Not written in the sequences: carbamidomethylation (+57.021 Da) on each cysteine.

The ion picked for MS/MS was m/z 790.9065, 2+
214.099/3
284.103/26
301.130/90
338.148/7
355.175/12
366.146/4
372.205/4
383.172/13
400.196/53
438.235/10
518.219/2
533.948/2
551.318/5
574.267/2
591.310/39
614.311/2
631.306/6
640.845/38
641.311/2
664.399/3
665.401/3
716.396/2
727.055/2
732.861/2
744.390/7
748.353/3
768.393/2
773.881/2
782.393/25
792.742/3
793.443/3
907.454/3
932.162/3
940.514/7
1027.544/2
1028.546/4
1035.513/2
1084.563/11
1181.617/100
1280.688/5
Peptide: WNVPGSFELIYGAK, near certain
Calculated mass: 1579.8035 Da; Error: -3.2 ppm; Share of listed intensity explained: 86%; Measured neutral mass: 1579.798 Da; Residues whose order the peaks leave open: W1-N2, Y11-K14
Interpreted peaks: b2-NH3 (284.103), b2 (301.130), a3 (372.205), b3-NH3 (383.172), b3 (400.196), y4 (438.235), y5 (551.318), y11++ (591.310), internal PGSFEL (631.306), y12++ (640.845), b6 (641.311), y6 (664.399), precursor-NH3++ (782.393), y7 (793.443), y8 (940.514), y9 (1027.544), y10 (1084.563), y11 (1181.617), y12 (1280.688)

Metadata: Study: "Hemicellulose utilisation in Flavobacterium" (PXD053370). The biological material was derived from Flavobacterium sp. F52. Sample details: material: whole cells; medium: minimal A medium with glucose. Digestion protease: trypsin. These spectra were measured on Orbitrap Fusion.